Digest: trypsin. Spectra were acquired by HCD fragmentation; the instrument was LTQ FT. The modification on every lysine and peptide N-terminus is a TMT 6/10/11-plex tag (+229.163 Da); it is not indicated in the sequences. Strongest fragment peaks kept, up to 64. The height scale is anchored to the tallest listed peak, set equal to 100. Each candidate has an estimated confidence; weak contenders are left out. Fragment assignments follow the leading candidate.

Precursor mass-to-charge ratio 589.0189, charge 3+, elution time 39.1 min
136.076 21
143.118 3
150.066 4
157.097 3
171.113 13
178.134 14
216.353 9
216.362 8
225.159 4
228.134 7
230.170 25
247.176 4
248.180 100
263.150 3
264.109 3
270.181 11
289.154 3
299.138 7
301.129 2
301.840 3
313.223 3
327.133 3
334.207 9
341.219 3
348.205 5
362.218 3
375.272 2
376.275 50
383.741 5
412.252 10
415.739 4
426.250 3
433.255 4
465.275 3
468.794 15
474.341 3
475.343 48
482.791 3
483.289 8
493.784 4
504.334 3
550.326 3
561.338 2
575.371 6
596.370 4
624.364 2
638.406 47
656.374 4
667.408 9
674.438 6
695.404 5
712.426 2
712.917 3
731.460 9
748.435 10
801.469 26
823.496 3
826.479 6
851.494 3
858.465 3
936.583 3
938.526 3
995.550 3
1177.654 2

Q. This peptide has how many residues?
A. It contains 12 residues.

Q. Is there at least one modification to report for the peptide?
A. None to report.

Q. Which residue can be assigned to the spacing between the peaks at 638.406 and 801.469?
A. The gap amounts to 163.063; the matching residue is tyrosine (Y) at residue mass 163.063.

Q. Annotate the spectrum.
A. 376.275 is y1 | 475.343 is y2 | 638.406 is y3 | 801.469 is y4 | 230.170 is whole tag | 136.076 is imm. Y | 228.134 is internal GVA | 341.219 is internal GVAL | 995.550 is y6 | 482.791 is b8(2+) | 938.526 is y5 | 1177.654 is y8-H2O

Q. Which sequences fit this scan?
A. LGVALSGHYYVK
How sure: high